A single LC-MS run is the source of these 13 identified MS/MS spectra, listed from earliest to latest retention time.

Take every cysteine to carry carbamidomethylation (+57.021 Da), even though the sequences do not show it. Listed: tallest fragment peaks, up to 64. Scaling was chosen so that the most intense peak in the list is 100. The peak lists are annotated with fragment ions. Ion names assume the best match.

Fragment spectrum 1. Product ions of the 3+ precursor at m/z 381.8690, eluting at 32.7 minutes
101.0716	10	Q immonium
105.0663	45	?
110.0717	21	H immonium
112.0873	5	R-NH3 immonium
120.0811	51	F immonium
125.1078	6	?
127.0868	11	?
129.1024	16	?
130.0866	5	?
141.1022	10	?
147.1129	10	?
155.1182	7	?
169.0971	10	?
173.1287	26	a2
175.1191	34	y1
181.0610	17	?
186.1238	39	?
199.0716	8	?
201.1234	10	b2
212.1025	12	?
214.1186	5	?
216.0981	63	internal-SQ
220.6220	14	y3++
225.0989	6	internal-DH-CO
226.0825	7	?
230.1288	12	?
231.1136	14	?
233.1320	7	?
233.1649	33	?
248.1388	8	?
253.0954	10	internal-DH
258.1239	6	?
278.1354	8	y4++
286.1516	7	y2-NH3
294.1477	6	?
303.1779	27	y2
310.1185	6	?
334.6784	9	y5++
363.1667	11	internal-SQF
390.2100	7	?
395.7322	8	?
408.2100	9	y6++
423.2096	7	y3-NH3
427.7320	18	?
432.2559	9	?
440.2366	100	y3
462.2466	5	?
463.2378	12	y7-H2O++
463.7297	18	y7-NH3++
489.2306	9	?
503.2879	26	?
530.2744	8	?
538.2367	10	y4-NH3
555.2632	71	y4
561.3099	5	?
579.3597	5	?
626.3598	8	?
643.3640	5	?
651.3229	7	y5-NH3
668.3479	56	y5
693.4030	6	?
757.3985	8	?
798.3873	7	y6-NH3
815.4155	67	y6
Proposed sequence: LSQFIDHQR [99%]
PTMs: none; Explained intensity: 61%; Protein: Zinc finger protein 615 (ZNF615, Q8N8J6)

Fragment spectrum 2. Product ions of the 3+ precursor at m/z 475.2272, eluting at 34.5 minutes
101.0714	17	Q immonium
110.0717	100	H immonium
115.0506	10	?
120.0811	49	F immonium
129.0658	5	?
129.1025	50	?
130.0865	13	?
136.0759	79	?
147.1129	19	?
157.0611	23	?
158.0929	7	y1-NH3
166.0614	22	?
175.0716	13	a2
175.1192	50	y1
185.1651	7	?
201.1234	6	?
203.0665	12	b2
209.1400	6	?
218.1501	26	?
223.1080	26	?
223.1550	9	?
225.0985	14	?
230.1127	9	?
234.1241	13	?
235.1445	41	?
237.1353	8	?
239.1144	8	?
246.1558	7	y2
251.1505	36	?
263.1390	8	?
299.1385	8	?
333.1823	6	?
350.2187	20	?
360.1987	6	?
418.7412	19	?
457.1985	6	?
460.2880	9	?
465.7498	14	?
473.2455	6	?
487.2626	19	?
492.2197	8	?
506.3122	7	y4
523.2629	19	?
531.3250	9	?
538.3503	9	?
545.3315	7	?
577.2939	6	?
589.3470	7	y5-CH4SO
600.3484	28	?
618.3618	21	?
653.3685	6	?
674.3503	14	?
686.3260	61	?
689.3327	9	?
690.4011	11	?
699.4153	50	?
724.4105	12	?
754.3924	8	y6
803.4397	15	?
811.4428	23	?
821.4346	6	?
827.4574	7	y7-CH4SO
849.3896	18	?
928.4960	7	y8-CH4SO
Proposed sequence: SDTQTHTM(ox)FLAR [90%]
PTMs: oxidation on M8; Explained intensity: 25%; Protein: Protein mono-ADP-ribosyltransferase PARP12 (PARP12, Q9H0J9)
Probably co-isolated: FGQSAALTR, 2+, precursor 475.76. Ions: y4 460.2880, y5 531.3250, y6 618.3618, y8 803.4397

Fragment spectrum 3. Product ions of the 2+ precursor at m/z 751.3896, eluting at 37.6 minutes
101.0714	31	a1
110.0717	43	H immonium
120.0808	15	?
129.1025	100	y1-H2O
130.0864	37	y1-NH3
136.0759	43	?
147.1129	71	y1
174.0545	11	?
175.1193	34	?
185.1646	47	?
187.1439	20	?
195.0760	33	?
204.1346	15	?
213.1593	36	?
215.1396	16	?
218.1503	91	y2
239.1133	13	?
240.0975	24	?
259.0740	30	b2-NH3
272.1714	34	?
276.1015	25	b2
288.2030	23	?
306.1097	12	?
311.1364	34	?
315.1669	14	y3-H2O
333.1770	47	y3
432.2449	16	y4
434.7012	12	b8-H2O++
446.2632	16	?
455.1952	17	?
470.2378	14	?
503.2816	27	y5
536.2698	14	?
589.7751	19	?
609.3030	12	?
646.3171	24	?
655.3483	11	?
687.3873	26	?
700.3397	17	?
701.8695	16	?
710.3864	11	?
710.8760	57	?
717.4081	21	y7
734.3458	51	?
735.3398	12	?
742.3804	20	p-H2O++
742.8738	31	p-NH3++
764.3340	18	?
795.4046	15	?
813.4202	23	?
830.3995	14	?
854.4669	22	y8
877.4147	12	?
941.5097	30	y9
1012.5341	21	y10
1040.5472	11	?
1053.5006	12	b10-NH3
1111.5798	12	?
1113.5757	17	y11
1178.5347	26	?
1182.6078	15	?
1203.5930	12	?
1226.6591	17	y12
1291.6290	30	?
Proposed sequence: QM(ox)LTASHTLAVDAK [99%]
PTMs: oxidation on M2; Explained intensity: 44%; Protein: Protein-tyrosine kinase 2-beta (PTK2B, Q14289)

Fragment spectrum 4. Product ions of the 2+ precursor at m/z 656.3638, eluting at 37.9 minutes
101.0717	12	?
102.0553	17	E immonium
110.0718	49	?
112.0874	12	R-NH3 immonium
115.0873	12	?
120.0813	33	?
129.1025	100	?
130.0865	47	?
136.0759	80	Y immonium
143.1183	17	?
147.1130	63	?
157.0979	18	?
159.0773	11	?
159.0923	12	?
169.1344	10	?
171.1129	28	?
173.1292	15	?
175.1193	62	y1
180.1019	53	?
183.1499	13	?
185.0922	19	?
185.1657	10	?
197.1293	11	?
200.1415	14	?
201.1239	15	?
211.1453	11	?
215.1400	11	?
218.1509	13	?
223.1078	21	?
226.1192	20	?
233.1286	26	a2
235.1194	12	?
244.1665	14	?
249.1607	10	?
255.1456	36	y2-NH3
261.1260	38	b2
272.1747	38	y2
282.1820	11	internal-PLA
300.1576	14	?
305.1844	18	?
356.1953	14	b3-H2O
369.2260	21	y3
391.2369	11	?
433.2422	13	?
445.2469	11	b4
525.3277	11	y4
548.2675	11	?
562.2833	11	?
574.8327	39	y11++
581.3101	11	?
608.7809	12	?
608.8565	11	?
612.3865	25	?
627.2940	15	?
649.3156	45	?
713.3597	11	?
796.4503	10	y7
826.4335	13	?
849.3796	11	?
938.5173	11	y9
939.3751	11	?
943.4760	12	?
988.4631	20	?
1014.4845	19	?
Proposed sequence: YPLAAAAERPPR [99%]
PTMs: none; Explained intensity: 31%; Protein: Interferon regulatory factor 2-binding protein 2 (IRF2BP2, Q7Z5L9)

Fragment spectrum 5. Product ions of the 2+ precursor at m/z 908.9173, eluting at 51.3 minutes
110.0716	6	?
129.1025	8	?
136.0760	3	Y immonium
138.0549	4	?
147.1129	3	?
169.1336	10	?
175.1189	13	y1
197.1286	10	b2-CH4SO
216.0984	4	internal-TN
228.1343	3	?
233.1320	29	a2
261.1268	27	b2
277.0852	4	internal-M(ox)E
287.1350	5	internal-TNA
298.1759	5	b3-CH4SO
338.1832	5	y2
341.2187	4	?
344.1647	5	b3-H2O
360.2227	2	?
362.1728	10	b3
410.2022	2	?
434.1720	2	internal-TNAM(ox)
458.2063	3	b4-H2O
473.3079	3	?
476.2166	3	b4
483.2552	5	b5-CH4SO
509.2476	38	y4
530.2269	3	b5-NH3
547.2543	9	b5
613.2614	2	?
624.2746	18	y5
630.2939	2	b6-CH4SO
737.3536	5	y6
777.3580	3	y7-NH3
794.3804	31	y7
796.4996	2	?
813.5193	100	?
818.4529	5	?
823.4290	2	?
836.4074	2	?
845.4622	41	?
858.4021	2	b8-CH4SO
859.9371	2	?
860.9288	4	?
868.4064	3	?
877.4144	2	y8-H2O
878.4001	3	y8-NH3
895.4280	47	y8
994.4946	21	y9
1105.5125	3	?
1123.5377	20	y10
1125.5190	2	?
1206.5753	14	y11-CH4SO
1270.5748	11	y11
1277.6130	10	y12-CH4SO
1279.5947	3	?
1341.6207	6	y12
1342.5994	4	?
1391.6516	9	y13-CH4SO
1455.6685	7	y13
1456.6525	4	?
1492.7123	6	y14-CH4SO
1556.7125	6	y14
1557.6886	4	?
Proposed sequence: M(ox)LTNAM(ox)EVTGLDGNYR [99%]
PTMs: oxidation on M1 and oxidation on M6; Explained intensity: 64%; Protein: Serine/threonine-protein kinase mTOR (MTOR, P42345)

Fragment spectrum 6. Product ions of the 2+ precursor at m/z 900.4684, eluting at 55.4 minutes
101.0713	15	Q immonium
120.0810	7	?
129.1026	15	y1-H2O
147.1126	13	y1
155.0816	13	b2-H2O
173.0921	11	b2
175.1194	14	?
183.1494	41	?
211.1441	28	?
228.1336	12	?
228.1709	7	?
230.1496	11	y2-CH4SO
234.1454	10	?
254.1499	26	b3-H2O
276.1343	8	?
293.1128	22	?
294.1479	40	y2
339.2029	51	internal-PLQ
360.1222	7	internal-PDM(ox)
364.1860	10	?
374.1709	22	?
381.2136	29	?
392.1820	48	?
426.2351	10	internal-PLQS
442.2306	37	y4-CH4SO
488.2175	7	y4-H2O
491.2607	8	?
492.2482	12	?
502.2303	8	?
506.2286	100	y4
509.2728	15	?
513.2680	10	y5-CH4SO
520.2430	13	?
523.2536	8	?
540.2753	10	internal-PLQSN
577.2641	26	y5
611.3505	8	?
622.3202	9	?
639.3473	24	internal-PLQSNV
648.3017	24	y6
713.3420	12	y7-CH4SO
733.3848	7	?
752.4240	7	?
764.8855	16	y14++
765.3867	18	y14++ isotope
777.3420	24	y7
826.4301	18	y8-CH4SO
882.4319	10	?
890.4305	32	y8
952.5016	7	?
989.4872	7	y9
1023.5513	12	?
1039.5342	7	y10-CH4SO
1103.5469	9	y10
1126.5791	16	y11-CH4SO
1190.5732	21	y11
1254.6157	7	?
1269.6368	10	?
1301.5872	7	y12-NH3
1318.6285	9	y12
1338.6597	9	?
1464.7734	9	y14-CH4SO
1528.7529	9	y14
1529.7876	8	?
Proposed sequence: ATVPLQSNVIEAAPDM(ox)K [99%]
PTMs: oxidation on M16; Explained intensity: 62%; Protein: DnaJ homolog subfamily C member 13 (DNAJC13, O75165)

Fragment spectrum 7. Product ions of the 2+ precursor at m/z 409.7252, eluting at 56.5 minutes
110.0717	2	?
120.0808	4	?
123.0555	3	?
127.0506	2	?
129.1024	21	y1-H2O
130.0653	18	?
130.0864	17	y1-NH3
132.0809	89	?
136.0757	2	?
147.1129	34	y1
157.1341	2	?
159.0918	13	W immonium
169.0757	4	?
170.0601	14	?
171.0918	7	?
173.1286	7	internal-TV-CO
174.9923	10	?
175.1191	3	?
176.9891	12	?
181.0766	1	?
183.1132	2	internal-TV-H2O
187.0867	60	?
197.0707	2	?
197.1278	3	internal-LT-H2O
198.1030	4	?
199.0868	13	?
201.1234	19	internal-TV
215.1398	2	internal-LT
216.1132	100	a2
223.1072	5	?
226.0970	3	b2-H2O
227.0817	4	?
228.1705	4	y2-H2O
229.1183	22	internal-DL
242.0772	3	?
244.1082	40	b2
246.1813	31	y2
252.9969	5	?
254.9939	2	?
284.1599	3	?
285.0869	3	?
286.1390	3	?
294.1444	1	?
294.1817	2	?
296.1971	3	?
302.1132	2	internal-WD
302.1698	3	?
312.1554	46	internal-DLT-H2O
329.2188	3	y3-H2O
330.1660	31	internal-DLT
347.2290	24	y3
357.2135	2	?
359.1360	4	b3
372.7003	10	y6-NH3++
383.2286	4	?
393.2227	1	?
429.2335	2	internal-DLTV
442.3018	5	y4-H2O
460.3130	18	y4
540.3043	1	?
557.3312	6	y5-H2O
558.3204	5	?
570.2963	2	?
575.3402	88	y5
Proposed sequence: GWDLTVK [99%]
PTMs: none; Explained intensity: 65%; Protein: Ubiquitin-like protein ISG15 (ISG15, P05161)

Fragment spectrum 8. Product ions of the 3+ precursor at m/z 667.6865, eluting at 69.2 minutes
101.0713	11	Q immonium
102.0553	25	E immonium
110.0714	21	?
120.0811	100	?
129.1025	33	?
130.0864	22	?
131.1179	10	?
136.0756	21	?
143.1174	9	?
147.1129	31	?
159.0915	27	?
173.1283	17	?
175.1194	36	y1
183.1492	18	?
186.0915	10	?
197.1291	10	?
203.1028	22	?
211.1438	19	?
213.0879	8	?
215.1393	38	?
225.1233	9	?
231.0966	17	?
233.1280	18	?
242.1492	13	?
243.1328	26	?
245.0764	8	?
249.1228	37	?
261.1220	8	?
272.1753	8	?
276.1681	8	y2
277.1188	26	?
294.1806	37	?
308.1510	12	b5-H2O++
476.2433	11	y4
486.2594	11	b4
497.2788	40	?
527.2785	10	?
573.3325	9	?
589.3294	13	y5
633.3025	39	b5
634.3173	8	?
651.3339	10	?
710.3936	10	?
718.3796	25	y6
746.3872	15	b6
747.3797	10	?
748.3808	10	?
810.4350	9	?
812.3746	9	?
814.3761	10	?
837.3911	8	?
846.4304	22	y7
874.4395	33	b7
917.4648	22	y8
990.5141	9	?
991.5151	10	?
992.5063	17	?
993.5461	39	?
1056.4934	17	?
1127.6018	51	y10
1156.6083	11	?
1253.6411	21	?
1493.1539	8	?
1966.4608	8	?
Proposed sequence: RLESM(ox)LQPLAQELEATR [99%]
PTMs: oxidation on M5; Explained intensity: 27%; Protein: FYVE and coiled-coil domain-containing protein 1 (FYCO1, Q9BQS8)

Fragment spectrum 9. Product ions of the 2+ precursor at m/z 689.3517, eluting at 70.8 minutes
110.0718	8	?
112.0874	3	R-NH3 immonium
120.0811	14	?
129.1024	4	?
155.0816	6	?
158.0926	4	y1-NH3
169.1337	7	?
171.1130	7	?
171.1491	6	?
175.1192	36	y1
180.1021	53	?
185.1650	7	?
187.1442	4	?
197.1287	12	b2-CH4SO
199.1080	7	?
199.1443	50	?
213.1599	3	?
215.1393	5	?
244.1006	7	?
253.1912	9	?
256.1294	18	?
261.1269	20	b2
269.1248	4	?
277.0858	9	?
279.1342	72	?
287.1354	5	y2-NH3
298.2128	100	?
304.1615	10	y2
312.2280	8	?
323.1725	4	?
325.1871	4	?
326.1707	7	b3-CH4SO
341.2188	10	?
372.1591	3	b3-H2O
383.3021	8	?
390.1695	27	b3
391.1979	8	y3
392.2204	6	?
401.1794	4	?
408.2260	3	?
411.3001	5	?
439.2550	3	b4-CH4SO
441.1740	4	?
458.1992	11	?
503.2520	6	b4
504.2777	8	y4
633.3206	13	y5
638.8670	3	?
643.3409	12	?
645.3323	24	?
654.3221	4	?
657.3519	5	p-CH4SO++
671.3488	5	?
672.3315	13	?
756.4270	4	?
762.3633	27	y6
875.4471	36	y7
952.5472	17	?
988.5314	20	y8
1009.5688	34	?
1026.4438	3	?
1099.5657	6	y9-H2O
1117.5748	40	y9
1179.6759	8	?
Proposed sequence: LM(ox)ELLEEISER [99%]
PTMs: oxidation on M2; Explained intensity: 34%; Protein: N-alpha-acetyltransferase 20 (NAA20, P61599)
Probably co-isolated: TPGIGPVLPLEER, 2+, precursor 689.39. Ions: b2 199.1080, b3 256.1294, y5 643.3409, y6 756.4270, y8 952.5472, y9 1009.5688, y11 1179.6759

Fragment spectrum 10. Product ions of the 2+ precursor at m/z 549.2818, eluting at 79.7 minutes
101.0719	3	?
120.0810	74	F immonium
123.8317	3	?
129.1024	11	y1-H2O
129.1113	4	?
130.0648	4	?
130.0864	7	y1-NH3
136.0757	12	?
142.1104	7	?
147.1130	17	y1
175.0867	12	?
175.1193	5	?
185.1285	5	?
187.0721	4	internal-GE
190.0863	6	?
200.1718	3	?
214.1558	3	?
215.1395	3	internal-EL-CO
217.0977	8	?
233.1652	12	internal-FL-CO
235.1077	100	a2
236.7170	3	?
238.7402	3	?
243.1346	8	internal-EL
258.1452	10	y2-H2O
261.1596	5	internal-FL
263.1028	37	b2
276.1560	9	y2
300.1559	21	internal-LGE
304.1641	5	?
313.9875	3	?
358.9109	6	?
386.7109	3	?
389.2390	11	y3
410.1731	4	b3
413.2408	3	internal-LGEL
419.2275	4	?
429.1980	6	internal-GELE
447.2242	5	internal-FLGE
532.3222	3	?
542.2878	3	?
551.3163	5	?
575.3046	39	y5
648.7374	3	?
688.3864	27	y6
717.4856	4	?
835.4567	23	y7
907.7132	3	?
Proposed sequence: DFFLGELEK [99%]
PTMs: none; Explained intensity: 78%; Protein: Triple functional domain protein (TRIO, O75962)

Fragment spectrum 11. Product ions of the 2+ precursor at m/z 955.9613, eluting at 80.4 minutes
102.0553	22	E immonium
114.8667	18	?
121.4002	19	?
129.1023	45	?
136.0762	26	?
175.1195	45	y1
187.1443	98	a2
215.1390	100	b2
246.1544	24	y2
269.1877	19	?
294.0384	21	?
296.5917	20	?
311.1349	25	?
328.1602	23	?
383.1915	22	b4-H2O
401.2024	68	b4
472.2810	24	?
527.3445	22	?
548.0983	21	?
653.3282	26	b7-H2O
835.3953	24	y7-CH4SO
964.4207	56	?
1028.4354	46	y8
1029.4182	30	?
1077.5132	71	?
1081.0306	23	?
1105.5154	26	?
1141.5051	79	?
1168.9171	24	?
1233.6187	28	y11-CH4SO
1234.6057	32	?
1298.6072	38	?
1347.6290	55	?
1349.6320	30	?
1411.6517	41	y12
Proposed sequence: TLADVNGVIEEEFTM(ox)AR [90%]
PTMs: oxidation on M15; Explained intensity: 42%; Protein: Kinesin heavy chain isoform 5C (KIF5C, O60282)

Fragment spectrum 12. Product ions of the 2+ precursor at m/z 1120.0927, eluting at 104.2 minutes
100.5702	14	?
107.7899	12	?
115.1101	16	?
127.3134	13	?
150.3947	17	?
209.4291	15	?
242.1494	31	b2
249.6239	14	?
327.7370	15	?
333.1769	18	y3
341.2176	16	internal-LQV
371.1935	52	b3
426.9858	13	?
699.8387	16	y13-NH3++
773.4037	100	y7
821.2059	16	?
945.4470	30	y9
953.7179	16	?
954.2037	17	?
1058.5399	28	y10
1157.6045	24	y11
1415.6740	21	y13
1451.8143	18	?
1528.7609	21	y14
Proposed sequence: LQELQVLEEVLGDPELTGEK [90%]
PTMs: none; Explained intensity: 64%; Protein: Connector enhancer of kinase suppressor of ras 1 (CNKSR1, Q969H4)

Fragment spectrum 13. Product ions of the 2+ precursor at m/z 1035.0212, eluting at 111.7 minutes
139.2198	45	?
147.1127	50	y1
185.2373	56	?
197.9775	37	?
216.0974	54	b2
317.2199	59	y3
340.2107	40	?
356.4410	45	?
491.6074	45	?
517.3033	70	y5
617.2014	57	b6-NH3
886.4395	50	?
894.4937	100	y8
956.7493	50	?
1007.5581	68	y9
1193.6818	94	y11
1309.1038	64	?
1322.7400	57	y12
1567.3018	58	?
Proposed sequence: QSSESDIESVIYTIEAVAK [90%]
PTMs: none; Explained intensity: 55%; Protein: HMG box transcription factor BBX (BBX, Q8WY36)

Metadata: Species: Homo sapiens. Sample conditions: strain: VCaP; material: prostate cancer cell line. Protease used: trypsin. Mass spectrometer: Q Exactive Plus. Fragmentation method: HCD.